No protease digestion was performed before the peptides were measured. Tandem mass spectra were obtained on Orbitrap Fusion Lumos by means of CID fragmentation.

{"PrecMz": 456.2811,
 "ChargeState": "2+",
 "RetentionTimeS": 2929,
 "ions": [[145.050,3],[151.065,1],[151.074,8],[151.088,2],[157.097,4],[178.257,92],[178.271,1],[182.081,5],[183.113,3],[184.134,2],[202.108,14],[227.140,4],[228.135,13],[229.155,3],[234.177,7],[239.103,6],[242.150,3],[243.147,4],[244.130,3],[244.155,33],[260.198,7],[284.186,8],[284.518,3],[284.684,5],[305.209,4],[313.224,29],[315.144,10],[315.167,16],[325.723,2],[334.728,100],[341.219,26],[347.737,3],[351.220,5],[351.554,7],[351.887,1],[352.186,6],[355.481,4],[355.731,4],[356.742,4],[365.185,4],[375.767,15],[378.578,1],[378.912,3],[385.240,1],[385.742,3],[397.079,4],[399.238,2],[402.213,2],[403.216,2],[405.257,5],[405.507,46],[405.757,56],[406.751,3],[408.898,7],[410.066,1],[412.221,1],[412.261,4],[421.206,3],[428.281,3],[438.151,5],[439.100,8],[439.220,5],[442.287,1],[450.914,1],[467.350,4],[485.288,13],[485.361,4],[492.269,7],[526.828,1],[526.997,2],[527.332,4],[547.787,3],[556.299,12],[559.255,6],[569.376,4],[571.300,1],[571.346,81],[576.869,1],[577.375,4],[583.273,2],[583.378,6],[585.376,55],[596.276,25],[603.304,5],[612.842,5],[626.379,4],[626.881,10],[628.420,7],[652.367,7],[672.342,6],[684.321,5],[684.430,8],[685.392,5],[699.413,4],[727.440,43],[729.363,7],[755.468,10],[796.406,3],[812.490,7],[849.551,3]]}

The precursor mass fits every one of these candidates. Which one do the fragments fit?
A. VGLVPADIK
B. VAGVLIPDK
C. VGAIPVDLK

Candidate C.

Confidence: 0.98
Fragment annotation: 260.198 -> y2 +LK, 571.346 -> y5 +PVD, 684.430 -> y6 +I, 755.468 -> y7 +A, 812.490 -> y8 +G, 406.751 -> y8^2+, 157.097 -> b2 +VG, 228.135 -> b3 +A, 341.219 -> b4 +I, 652.367 -> b7 +PVD, 313.224 -> a4